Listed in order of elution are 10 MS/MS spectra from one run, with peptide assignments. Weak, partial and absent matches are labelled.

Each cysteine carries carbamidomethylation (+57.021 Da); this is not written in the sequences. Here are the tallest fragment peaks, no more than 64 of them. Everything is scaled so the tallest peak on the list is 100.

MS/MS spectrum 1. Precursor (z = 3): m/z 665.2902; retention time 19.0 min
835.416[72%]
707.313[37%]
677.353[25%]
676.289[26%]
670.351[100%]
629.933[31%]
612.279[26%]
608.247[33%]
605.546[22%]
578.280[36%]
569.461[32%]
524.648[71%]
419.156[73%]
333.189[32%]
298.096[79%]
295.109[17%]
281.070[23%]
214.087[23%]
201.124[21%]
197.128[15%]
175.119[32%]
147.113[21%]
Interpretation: CHSGECISLDKVCDSAR
P(correct): 90%
Cleavages seen: 6 of 16 | Neutral mass: 1992.849 Da
Matched peaks: y1 at 175.119 | y3 at 333.189 | y5 at 608.247 | y6 at 707.313 | y7 at 835.416 | b2 at 298.096

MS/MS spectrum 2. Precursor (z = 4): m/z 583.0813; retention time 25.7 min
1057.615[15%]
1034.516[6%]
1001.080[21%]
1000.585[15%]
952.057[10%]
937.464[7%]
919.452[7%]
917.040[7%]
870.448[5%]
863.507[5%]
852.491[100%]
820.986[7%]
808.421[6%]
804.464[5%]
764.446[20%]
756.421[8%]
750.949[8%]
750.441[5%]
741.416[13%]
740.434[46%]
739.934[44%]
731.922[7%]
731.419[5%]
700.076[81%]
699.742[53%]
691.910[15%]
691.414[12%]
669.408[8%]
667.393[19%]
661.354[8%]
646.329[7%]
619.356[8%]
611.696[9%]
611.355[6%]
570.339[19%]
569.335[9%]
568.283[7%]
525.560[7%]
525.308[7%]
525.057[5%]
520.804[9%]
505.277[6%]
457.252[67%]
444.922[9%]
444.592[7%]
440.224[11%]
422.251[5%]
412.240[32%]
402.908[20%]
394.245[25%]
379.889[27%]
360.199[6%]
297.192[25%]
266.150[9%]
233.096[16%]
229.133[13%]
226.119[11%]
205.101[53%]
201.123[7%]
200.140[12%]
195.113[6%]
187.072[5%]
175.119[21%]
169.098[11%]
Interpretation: TMPPAKPQPPARPPPPVLPANR
P(correct): 99%
Cleavages seen: 14 of 21 | Neutral mass: 2328.296 Da
Matched peaks: y1 at 175.119 | y3 at 360.199 | y4 at 457.252 | y4^2+ at 229.133 | y5 at 570.339 | y6 at 669.408 | y8 at 863.507 | y10 at 1057.615 | y13^2+ at 691.414 | y14^2+ at 739.934 | y16^2+ at 852.491 | y17^3+ at 611.355 | y18^2+ at 952.057 | y19^2+ at 1000.585 | y19^3+ at 667.393 | y20^3+ at 699.742 | y20^4+ at 525.057 | b2 at 233.096 | y4-17 at 440.224 | y10-17^2+ at 520.804 | y14-17^2+ at 731.419 | a2 at 205.101 | int PA at 169.098 | int PP at 195.113 | int AK at 200.140 | int PQ at 226.119 | int PPA at 266.150 | int PAK at 297.192 | int PPAK at 394.245 | int PPAR at 422.251 | int PPAKPQ at 619.356 | y20^4+ isotope at 525.308 | y20^4+ 2nd isotope at 525.560 | y13^2+ isotope at 691.910 | y20^3+ isotope at 700.076 | y14-17^2+ isotope at 731.922 | y14^2+ isotope at 740.434 | y19^2+ isotope at 1001.080

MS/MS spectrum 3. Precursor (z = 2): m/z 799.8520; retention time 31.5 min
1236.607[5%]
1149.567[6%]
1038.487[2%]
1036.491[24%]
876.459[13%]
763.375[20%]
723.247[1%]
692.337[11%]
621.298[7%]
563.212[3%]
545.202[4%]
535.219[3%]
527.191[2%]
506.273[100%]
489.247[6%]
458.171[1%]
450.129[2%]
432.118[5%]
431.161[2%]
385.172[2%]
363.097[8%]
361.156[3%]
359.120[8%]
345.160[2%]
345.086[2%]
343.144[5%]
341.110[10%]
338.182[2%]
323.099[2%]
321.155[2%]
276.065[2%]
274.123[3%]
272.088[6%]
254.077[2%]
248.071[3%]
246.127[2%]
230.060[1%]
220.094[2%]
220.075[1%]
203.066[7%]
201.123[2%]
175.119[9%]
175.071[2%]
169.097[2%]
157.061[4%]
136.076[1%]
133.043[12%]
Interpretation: SDCSLCLAADPAYR
P(correct): 99%
Cleavages seen: 11 of 13 | Neutral mass: 1597.689 Da
Matched peaks: y1 at 175.119 | y2 at 338.182 | y4 at 506.273 | y5 at 621.298 | y6 at 692.337 | y7 at 763.375 | y8 at 876.459 | y9 at 1036.491 | y10 at 1149.567 | y11 at 1236.607 | b2 at 203.066 | b3 at 363.097 | b4 at 450.129 | b5 at 563.212 | b6 at 723.247 | y2-17 at 321.155 | y4-17 at 489.247 | b3-18 at 345.086 | b4-18 at 432.118 | b5-18 at 545.202 | a2 at 175.071 | a5 at 535.219 | int PA at 169.097 | int SL at 201.123 | int CS-28 at 220.075 | int CS-18 at 230.060 | int LC-28 at 246.127 | int CS at 248.071 | int LC at 274.123 | int DC at 276.065 | int CSL-18 at 343.144 | int CLA at 345.160 | int CSL at 361.156 | imm(C(cam)) at 133.043 | imm(Y) at 136.076

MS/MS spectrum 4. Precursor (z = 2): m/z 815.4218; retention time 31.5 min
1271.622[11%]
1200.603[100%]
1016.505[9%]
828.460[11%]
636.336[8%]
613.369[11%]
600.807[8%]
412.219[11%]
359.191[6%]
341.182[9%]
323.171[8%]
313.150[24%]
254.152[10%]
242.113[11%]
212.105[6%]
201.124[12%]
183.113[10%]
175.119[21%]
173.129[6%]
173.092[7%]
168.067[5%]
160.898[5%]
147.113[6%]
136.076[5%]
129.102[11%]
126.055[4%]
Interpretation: VTASAPSGMSQPLLDR
P(correct): 90%
Cleavages seen: 7 of 15 | Neutral mass: 1628.829 Da
Matched peaks: y1 at 175.119 | y5 at 613.369 | y7 at 828.460 | y9 at 1016.505 | y11 at 1200.603 | y11^2+ at 600.807 | y12 at 1271.622 | y12^2+ at 636.336 | b2 at 201.124 | b4 at 359.191 | b2-18 at 183.113 | b3-18 at 254.152 | b4-18 at 341.182 | b5-18 at 412.219 | a2 at 173.129 | int TA at 173.092 | int PSG at 242.113 | int SQP at 313.150

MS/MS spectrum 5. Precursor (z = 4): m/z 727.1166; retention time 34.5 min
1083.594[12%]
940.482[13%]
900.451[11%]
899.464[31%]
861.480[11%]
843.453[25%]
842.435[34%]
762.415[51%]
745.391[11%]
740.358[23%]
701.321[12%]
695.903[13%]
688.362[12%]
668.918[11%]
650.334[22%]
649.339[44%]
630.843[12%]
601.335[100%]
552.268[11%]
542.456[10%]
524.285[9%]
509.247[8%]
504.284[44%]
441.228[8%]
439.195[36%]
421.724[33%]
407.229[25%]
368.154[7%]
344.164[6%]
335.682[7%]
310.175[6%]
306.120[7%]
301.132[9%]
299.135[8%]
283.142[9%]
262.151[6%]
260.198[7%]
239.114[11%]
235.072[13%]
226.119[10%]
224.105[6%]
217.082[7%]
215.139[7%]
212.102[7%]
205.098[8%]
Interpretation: HTEAPLLVVDKPVM[+15.9949]EDSEGPGSPPPYK
P(correct): 99%
Cleavages seen: 14 of 26 | Neutral mass: 2904.437 Da
Matched peaks: y2 at 310.175 | y3 at 407.229 | y4 at 504.284 | y5 at 601.335 | y6 at 688.362 | y7 at 745.391 | y8 at 842.435 | y8^2+ at 421.724 | y9 at 899.464 | b2 at 239.114 | b3 at 368.154 | b4 at 439.195 | b6 at 649.339 | b7 at 762.415 | b8 at 861.480 | y6-18^2+ at 335.682 | y9-18^2+ at 441.228 | int GPG at 212.102 | int SE at 217.082 | int GPGS at 299.135 | int PVM[+15.9949] at 344.164

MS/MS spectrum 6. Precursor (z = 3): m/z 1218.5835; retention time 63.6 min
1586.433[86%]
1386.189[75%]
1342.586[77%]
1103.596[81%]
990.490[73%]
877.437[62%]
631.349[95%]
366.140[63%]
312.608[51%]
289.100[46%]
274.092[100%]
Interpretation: SQSSVFHGFFSMPETHCQTLELLLMDNVRDK
P(correct): 60%
Alternatives: none of these - 40%
Neutral mass: 3652.729 Da
Matched peaks: y5 at 631.349 | y8 at 990.490 | y9 at 1103.596 | b12 at 1342.586

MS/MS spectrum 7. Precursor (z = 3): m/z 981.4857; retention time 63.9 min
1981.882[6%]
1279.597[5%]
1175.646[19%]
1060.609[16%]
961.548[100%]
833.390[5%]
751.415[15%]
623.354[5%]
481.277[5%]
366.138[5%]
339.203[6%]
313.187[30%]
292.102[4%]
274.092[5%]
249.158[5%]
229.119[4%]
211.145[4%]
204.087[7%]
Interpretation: AQLYIDCDKMESAELDVPIQSIFTR
P(correct): 90%
Cleavages seen: 6 of 24 | Neutral mass: 2941.435 Da
Matched peaks: y5 at 623.354 | y6 at 751.415 | y8 at 961.548 | y8^2+ at 481.277 | y9 at 1060.609 | y10 at 1175.646 | b3 at 313.187 | b17 at 1981.882 | int PI at 211.145 | int ID at 229.119 | int PIQ at 339.203

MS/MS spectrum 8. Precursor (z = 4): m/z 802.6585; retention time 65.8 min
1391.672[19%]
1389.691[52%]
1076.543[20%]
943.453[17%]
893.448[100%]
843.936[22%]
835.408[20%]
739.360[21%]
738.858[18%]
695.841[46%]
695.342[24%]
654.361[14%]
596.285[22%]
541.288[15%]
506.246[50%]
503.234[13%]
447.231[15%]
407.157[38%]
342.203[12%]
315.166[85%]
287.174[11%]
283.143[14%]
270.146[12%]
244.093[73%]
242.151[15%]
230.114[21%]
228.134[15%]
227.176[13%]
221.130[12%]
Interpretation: SNLLTQDNGILTFSNLSPGQYYFKPMMK
P(correct): 60%
Alternatives: none of these - 40%
Neutral mass: 3206.605 Da
Matched peaks: y4 at 506.246 | y11 at 1389.691 | y11^2+ at 695.342 | y12^2+ at 738.858 | y18^2+ at 1076.543 | b3 at 315.166 | b9 at 943.453 | b25-17^2+ at 1391.672 | a3 at 287.174 | int PGQ at 283.143 | y12^2+ isotope at 739.360

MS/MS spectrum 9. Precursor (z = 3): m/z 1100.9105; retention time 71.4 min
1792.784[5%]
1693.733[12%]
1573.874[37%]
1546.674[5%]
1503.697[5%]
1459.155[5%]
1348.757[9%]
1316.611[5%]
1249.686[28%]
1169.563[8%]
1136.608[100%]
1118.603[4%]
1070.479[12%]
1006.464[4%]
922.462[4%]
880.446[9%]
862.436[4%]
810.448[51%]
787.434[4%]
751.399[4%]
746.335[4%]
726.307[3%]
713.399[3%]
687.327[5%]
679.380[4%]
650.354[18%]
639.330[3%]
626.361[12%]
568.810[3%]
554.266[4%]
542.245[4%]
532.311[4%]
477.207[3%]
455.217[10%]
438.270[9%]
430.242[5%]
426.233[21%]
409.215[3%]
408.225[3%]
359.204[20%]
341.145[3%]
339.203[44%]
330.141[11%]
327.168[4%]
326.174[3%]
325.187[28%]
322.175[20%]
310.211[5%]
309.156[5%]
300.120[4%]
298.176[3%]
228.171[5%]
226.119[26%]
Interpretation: [-17.0265]-QIPLQSPDLEFGSGFQPQVLPTQPSPVAPSR
P(correct): 90%
Cleavages seen: 12 of 30 | Neutral mass: 3299.710 Da
Matched peaks: y3 at 359.204 | y4 at 430.242 | y6 at 626.361 | y7 at 713.399 | y8 at 810.448 | y11 at 1136.608 | y11^2+ at 568.810 | y12 at 1249.686 | y13 at 1348.757 | y15 at 1573.874 | y15^2+ at 787.434 | b3 at 322.175 | b6 at 650.354 | b8 at 862.436 | y11-18 at 1118.603 | int QP at 226.119 | int SPD at 300.120 | int PTQ-18 at 309.156 | int VLP at 310.211 | int PQV at 325.187 | int PDL at 326.174 | int PTQ at 327.168 | int PLQ at 339.203 | int PLQS at 426.233 | int PQVL at 438.270 | int PDLE at 455.217

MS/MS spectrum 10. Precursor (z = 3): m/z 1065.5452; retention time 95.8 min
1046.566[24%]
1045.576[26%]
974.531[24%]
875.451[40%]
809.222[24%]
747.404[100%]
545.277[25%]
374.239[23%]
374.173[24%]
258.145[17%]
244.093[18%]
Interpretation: SAFGISIASIGDINQDGFQDIAVGAPFEGLGK
P(correct): 60%
Alternatives: none of these - 40%
Neutral mass: 3193.614 Da
Matched peaks: y4 at 374.239 | y9 at 875.451 | y10 at 974.531 | y11 at 1045.576 | b8 at 747.404 | b6-18 at 545.277 | int QD at 244.093 | int GIS at 258.145 | int PFE at 374.173

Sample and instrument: Organism of origin: Mus musculus. Experimental condition: strain: GAN-KP gastric cancer cells; material: extracellular vesicles from conditioned medium. The protease used was trypsin. Acquisition instrument: Q Exactive.